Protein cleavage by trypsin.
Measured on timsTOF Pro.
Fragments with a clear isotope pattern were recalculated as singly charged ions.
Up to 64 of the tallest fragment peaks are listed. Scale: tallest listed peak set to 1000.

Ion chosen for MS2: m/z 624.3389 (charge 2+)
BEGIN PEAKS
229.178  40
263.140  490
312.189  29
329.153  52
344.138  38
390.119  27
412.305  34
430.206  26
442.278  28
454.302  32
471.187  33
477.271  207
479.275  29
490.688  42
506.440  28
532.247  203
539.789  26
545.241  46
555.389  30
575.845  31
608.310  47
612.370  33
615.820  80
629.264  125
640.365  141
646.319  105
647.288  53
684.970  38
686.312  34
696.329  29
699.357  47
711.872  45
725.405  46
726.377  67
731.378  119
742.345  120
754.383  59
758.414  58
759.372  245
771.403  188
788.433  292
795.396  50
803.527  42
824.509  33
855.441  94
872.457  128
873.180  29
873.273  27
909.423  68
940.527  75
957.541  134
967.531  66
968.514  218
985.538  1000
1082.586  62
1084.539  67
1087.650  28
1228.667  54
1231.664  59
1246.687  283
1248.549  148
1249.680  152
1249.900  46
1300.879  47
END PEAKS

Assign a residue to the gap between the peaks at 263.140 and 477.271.
The residue matching the gap of 214.131 is lysine (K) with hydroxyisobutyrylation, residue mass 214.132.

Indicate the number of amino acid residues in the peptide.
Its length is 10 residues.

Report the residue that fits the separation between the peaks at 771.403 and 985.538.
Measured gap 214.135 versus residue mass 214.132: a match to lysine (K) with hydroxyisobutyrylation.

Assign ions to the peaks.
  263.140 y2
  312.189 K(+86.04)P internal
  454.302 b4
  477.271 y3
  608.310 y4
  612.370 a6
  615.820 p-NH3^2+
  640.365 b6
  754.383 b7-NH3
  771.403 b7
  957.541 a8
  967.531 b8-H2O
  968.514 b8-NH3
  985.538 b8
  1082.586 b9

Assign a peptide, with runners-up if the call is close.
LIINDAMK(+86.04)PF
Estimated confidence: 90%

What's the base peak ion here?
You are looking at b8 at m/z 985.538, which corresponds to the first 8 residues (LIINDAMK), charge 1+.

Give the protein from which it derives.
Low-density lipoprotein receptor-related protein 2 (Lrp2, A2ARV4), residues 4268 to 4277.